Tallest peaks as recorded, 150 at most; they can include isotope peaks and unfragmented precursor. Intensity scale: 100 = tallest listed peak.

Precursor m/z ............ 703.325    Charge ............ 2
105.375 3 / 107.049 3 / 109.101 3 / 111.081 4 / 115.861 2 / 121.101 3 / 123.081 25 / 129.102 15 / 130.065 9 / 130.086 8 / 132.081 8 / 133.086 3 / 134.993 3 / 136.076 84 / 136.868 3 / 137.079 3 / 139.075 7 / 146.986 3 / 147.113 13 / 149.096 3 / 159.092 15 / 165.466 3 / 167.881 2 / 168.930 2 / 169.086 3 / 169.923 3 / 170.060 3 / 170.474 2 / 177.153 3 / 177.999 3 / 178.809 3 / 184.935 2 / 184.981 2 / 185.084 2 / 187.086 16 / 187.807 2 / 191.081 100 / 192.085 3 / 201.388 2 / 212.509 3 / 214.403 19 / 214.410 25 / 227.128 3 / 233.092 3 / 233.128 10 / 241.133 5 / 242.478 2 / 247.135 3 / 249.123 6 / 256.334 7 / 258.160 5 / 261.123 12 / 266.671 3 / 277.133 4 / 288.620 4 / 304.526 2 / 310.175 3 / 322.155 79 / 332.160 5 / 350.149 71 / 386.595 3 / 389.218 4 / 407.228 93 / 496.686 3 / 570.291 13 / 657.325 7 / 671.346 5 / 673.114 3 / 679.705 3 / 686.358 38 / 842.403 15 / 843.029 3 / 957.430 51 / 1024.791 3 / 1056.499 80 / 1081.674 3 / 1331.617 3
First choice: YWVDNASYPYK
How sure: firm
Modified residues: none | Source protein: Nitrate/nitrite binding protein NrtA (nrtA, P73452) | Position in protein: 351-361 | Organism: Synechocystis sp. | Observed mass: 1404.635 Da | Residues the ladder does not order: Y1-W2, N5-A6
Fragment annotation: 407.228: y3+; 136.076: Y immonium; 1056.499: y9+; 322.155: a2+; 350.149: b2+; 957.430: y8+; 159.092: W immonium; 129.102: y1-H2O+; 842.403: y7+; 570.291: y4+; 147.113: y1+; 261.123: internal-YP; 233.128: internal-YP-CO; 130.086: y1-NH3+; 657.325: y5+; 389.218: y3-H2O+; 310.175: y2+; 137.079: Y immonium M+1

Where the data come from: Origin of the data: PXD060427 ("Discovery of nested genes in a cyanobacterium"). Sample source (organism): Synechocystis sp. PCC 6803. Experimental condition: strain: PCC 6803 wild type; material: cells; genotype: wild type carrying rhamnose-inducible FLAG-tagged protein plasmid; medium: CD medium, high-density cultivation; time: 24 h after rhamnose induction; extract: anti-FLAG co-immunoprecipitation eluate. Protein digestion was performed with trypsin. Data acquired on Q Exactive HF. The peak lists were processed by MaxQuant, which moves fragments of known charge to their 1+ m/z.